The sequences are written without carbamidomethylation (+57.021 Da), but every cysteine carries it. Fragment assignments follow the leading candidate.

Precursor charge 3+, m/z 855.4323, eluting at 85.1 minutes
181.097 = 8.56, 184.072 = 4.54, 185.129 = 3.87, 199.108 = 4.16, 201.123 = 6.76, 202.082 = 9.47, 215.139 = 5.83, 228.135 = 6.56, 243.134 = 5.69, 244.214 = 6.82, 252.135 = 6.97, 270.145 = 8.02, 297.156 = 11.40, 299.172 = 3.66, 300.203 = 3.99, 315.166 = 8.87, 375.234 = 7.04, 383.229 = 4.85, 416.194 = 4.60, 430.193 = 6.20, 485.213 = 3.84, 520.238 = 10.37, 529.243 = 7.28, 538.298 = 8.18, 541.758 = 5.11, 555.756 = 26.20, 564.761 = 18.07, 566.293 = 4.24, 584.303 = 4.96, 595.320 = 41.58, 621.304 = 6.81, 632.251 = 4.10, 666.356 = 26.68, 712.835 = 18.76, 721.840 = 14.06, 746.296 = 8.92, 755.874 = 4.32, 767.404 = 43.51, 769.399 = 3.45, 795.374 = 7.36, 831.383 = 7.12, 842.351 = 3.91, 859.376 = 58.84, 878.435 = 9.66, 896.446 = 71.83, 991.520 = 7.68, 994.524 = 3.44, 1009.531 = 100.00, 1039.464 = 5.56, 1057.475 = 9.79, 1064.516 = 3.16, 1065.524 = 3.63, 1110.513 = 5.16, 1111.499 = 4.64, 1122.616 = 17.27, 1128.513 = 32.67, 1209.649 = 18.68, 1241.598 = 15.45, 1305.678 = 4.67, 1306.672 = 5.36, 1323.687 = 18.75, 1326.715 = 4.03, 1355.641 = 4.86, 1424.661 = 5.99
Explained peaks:
375.234	y3
538.298	y4
595.320	y5
666.356	y6
767.404	y7
896.446	y8
1009.531	y9
1122.616	y10
1209.649	y11
1323.687	y12
485.213	b4
632.251	b5
746.296	b6
859.376	b7
430.193	b7 2+
1057.475	b9
529.243	b9 2+
1128.513	b10
564.761	b10 2+
1241.598	b11
621.304	b11 2+
1355.641	b12
721.840	b13 2+
878.435	y8-H2O
991.520	y9-H2O
1305.678	y12-H2O
1306.672	y12-NH3
795.374	b7-CH4SO
842.351	b7-NH3
1039.464	b9-H2O
520.238	b9-H2O 2+
1064.516	b10-CH4SO
1110.513	b10-H2O
555.756	b10-H2O 2+
1424.661	b13-H2O
712.835	b13-H2O 2+
831.383	a7
181.097	int. PT-H2O
184.072	int. NS-H2O
185.129	int. AI
199.108	int. PT
201.123	int. SI
202.082	int. NS
215.139	int. IE-CO
228.135	int. NL
243.134	int. IE
252.135	int. PTA-H2O
270.145	int. PTA
297.156	int. INS-H2O
299.172	int. AIN
315.166	int. INS
383.229	int. LPTA
584.303	int. PTAINS
1065.524	b10-CH4SO isotope
Likeliest peptide: AEHFM[+15.9949]NLPTAINSIIETAGYTVR (prob. 0.99)
Calculated mass: 2563.2741 Da
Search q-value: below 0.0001
Neutral mass: 2563.275 Da
Order not shown by the fragments: A1-F4, P8-T9, T21-R23

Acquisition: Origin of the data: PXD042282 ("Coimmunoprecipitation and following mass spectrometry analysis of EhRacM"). In terms of species, the sample is from Entamoeba histolytica HM-1:IMSS. Sample details: strain: HM-1:IMSS; material: trophozoites; genotype: HA-EhRacM overexpression; treatment: DSP crosslinking; medium: BIS medium; extract: anti-HA co-immunoprecipitation eluate. The protease here was trypsin. Which instrument? Orbitrap Fusion Lumos.